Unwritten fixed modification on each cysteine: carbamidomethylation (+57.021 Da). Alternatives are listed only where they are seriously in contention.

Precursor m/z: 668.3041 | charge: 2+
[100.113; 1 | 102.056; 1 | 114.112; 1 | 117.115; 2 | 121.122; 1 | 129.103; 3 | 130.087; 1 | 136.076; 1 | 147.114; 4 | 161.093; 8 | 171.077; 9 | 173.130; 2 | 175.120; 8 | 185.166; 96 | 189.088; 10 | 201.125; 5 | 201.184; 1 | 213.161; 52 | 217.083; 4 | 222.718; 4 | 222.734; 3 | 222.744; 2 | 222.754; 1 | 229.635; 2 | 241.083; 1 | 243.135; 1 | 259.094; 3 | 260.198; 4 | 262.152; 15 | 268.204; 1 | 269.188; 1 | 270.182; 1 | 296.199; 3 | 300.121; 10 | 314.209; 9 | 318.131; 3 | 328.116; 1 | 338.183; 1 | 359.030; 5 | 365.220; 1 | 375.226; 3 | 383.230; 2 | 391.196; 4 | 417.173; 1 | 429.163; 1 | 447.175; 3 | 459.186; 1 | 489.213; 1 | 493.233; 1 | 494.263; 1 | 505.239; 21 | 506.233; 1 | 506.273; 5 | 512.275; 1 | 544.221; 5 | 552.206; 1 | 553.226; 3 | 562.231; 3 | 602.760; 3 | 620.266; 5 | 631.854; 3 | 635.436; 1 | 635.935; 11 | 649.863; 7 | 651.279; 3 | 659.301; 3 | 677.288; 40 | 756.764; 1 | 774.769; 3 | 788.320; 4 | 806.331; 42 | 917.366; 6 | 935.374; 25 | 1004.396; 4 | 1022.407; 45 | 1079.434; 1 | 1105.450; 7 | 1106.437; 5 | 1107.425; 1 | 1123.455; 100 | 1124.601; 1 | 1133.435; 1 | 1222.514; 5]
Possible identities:
1. LVTSEEGDNESR (almost certain, 99%)
Molecular formula: C52H86N16O25 | Mass error: -1.0 ppm | Intensity explained: 85% | From protein: Striatin (STRN, O43815) | Location: 291-302 | Protein's organism: Homo sapiens | Measured neutral mass: 1334.594 Da | Order not shown by the fragments: none
Labelled peaks:
ion	m/z
immonium E	102.056
internal TS-CO	161.093
internal TS-H2O	171.077
internal VT-CO	173.130
y1	175.120
a2	185.166
internal TS	189.088
internal VT	201.125
b2	213.161
internal SE	217.083
internal EE-H2O	241.083
internal EE	259.094
y2	262.152
b3-H2O	296.199
internal TSE-H2O	300.121
b3	314.209
internal TSE	318.131
b4-H2O	383.230
y3	391.196
internal TSEE	447.175
y8-H2O 2+	459.186
y4	505.239
b5-H2O	512.275
y10-H2O 2+	553.226
y10 2+	562.231
y11-H2O 2+	602.760
y5	620.266
parent-H2O 2+	659.301
y6	677.288
y7-H2O	788.320
y7	806.331
y8-H2O	917.366
y8	935.374
y9-H2O	1004.396
y9	1022.407
y10-H2O	1105.450
y10-NH3	1106.437
y10	1123.455
y11	1222.514

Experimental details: Sample from Homo sapiens. Sample details: material: kidney tissue; method: LC-MS/MS, Q Exactive HF. Note that fragmentation was by HCD.